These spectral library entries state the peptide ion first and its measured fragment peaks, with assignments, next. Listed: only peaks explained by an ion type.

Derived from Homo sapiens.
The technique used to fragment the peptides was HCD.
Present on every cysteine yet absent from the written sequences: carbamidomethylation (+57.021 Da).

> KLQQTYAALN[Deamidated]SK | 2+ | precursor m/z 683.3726
129.10 65 y1-H2O
130.09 12 y1-NH3
136.08 6 immonium Y
147.11 30 y1
185.13 5 int(AL)
216.13 13 y2-H2O
224.18 6 b2-H2O
234.14 100 y2
242.15 9 int(LQ)
242.19 10 b2
257.12 10 int(QQ)
306.15 5 int(YAA)
331.16 6 y3-H2O
332.15 4 y3-NH3
336.16 6 int(TYA)
349.17 57 y3
352.24 9 b3-H2O
353.22 5 b3-NH3
358.17 4 int(QQT)
370.21 4 int(LQQ)
370.24 10 b3
407.19 6 int(TYAA)
444.25 5 y4-H2O
462.26 21 y4
464.21 4 int(QTYA)
481.28 5 b4-NH3
515.29 4 y5-H2O
533.29 14 y5
553.78 7 y10-H2O^2
586.32 4 y6-H2O
604.33 15 y6
674.37 4 parent-H2O^2
762.42 5 b6
767.39 11 y7
833.45 10 b7
868.44 12 y8
887.47 7 b8-NH3
904.49 11 b8
996.50 7 y9
1124.56 9 y10
1132.60 9 b10
Confidence in the match: 99%

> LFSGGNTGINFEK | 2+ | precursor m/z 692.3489
102.06 3 immonium E
120.08 100 immonium F
129.10 11 y1-H2O
130.09 3 y1-NH3
147.11 12 y1
233.16 95 a2
235.11 5 int(FS)
258.15 4 y2-H2O
261.16 28 b2
262.12 3 int(NF)
316.13 5 int(SGGN)
423.22 5 y3
537.27 29 y4
707.37 24 y6
808.42 15 y7
922.46 10 y8
979.48 6 y9
1019.48 4 y10-NH3
1036.51 27 y10
1106.51 5 y11-NH3
1123.54 79 y11
1270.61 5 y12
Confidence in the match: 99%

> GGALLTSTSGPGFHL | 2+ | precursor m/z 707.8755
110.07 9 immonium H
120.08 16 immonium F
157.13 1 int(AL-CO)
185.13 2 int(AL)
186.09 41 b3
187.14 2 int(LT-CO)
197.13 3 int(LT-H2O)
199.18 8 int(LL-CO)
212.10 2 int(GPG)
215.14 4 int(LT)
227.18 4 int(LL)
242.15 3 int(GAL)
251.15 5 y2-H2O
269.16 25 y2
271.18 41 a4
285.14 2 int(FH)
299.17 59 b4
384.26 22 a5
412.26 13 b5
495.29 10 b6-H2O
513.30 4 b6
549.78 2 y11-H2O^2
570.31 22 y5
582.32 4 b7-H2O
627.33 32 y6
698.87 5 parent-H2O^2
714.36 21 y7
815.41 28 y8
902.44 58 y9
985.48 11 y10-H2O
1003.49 100 y10
1098.56 9 y11-H2O
1116.57 53 y11
Confidence in the match: 99%